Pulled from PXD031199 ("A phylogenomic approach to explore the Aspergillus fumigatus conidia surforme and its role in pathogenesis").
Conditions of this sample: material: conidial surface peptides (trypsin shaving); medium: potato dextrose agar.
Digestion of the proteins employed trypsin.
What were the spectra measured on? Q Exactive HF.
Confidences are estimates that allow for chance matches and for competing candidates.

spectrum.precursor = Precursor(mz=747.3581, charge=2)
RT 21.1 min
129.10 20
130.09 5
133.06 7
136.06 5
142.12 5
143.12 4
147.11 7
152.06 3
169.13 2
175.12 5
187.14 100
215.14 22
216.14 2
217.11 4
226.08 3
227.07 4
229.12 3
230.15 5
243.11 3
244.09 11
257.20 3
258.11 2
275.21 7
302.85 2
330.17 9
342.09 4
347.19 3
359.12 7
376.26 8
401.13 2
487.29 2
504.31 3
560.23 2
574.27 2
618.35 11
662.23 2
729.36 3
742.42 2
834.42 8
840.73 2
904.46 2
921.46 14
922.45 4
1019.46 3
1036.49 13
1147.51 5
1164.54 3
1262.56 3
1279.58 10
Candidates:
1. TLDQDSSENQTKK, 99%
Chemical formula: C59H100N18O27
Monoisotopic mass: 1492.7005 Da
Precursor mass error: +0.7 ppm
Explained intensity: 79%
Precursor neutral mass: 1492.702 Da
Order taken from the database: T1-L2, S7-E8
Matched peaks: 129.10 y1-H2O; 130.09 y1-NH3; 147.11 y1; 187.14 a2; 215.14 b2; 229.12 internal LD; 230.15 internal TK; 243.11 internal NQ; 244.09 internal DQ; 257.20 y2-H2O; 275.21 y2; 330.17 b3; 359.12 internal DQD; 376.26 y3; 487.29 y4-NH3; 504.31 y4; 574.27 y10-NH3++; 618.35 y5; 834.42 y7; 921.46 y8; 1019.46 y9-NH3; 1036.49 y9; 1147.51 y10-NH3; 1164.54 y10; 1262.56 y11-NH3; 1279.58 y11